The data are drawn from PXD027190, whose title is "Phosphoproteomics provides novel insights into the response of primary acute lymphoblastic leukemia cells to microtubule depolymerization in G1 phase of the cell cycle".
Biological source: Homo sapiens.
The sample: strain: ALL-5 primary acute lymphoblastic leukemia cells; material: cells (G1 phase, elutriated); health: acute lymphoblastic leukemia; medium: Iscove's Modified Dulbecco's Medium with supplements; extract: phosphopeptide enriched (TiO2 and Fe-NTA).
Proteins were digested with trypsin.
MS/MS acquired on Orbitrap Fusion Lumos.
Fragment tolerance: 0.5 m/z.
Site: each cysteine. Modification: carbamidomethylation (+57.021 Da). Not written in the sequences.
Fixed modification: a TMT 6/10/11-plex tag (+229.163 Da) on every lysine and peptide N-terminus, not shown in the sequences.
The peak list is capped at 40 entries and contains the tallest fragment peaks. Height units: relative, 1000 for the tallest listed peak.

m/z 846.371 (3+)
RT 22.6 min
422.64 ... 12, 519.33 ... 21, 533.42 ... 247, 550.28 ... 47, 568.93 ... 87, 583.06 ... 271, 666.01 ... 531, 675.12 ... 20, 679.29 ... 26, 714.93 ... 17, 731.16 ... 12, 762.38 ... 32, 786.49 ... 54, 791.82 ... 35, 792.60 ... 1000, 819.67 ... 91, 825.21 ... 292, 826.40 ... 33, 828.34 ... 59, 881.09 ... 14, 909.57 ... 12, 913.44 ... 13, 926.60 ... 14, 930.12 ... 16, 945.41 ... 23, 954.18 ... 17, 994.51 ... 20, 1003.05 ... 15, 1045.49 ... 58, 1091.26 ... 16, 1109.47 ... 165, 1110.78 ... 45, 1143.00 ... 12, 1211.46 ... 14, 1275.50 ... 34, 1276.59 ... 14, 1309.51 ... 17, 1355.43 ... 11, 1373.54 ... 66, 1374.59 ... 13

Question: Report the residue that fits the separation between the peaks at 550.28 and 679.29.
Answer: The gap equals 129.01 and corresponds to glutamate (E), which has a residue mass of 129.04.

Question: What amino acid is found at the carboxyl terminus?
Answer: R, that is, arginine.

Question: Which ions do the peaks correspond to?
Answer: 550.28 = y5; 679.29 = y6 +E; 1109.47 = y10; 1373.54 = y12 +PS[Phospho]; 762.38 = b6; 583.06 = b9(2+) +FRV; 791.82 = b13(2+); 1275.50 = y12-H3PO4; 1374.59 = y13-H3PO4; 666.01 = b11-H3PO4(2+); 945.41 = b16-H3PO4(2+); 533.42 = b8(2+) or b3

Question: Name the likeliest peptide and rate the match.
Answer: SSETGAFRVPS[Phospho]PGM[Oxidation]EEAGCSR
Confidence: 0.99
Alternative assignments: nothing close